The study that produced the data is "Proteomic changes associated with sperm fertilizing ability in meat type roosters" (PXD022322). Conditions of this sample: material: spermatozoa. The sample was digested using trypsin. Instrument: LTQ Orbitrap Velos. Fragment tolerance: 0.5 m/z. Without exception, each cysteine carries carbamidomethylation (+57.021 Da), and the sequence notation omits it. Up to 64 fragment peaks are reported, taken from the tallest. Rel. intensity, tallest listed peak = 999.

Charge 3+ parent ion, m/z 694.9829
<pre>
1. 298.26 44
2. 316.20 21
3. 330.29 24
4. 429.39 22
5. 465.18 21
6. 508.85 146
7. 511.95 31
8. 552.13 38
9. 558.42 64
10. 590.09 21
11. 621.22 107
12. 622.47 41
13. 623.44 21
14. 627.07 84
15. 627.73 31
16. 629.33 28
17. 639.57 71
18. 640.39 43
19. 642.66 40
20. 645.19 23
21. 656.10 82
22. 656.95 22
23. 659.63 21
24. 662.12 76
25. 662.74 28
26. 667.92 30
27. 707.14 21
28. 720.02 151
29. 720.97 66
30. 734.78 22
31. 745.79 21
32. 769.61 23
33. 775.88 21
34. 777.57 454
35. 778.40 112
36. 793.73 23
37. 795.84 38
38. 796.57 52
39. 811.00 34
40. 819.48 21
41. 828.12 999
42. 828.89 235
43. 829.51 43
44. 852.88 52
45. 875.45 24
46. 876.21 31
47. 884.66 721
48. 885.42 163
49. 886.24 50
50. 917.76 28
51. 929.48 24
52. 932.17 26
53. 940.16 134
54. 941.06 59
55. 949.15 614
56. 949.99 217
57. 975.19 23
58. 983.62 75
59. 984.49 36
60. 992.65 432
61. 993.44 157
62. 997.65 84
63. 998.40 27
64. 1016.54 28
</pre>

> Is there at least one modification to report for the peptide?
Yes. What should be reported: oxidation on M15.

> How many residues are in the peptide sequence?
The peptide is 18 residues long.

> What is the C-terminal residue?
Arginine (R).

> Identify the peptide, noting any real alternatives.
1) VSELTDCYVSGWGHM(ox)GLR (confidence 0.99)

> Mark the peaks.
316.20  b(3)
508.85  y(9)(2+)
558.42  y(10)(2+)
627.07  y(16)-H2O(3+) or b(6)-H2O
629.33  y(5)
645.19  b(6)
656.10  y(17)-H2O(3+)
720.02  y(12)(2+)
777.57  y(13)(2+)
828.12  y(14)(2+)
884.66  y(15)(2+)
929.48  y(8)
940.16  y(16)-H2O(2+)
949.15  y(16)(2+)
992.65  y(17)(2+)
1016.54  y(9)

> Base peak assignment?
The ion y(14)(2+) accounts for m/z 828.12: the last 14 residues (TDCYVSGWGHMGLR), charge 2+.

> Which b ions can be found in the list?
b3 and b6.

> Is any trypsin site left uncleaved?
No missed cleavages.